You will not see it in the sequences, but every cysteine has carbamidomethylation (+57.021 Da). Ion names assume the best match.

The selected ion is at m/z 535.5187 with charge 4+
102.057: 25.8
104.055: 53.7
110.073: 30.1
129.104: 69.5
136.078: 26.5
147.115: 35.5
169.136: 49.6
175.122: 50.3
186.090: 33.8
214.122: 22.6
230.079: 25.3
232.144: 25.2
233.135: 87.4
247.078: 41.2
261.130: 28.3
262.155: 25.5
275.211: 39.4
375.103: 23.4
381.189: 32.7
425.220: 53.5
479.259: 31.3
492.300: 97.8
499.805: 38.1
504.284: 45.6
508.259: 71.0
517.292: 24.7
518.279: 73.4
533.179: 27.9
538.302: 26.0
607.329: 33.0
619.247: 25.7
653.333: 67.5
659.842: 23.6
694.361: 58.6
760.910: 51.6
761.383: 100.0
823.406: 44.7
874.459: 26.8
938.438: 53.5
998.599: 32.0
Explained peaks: 147.12 is y1 +K, 275.21 is y2 +K, 504.28 is y5 +GGD, 381.19 is y7^2+ +PC, 874.46 is y8 +L, 760.91 is y14^2+, 261.13 is b2 +M[+15.9949]L, 619.25 is b5 +NDE, 129.10 is y1-H2O, 233.14 is a2, 230.08 is int(GGD), 102.06 is Imm-E, 104.06 is Imm-M, 110.07 is Imm-H
Best match: M[+15.9949]LNDEPVEAHILPCGGDKK
Posterior probability: 0.90
Modified residues: oxidation on M1
Bond coverage: 7 of 18

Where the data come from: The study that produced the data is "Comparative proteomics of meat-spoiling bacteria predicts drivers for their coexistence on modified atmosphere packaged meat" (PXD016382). Recorded for this sample: material: bacterial cells; medium: meat simulation medium; time: exponential growth phase. Digestion: trypsin. Acquired on Q Exactive HF-X with HCD.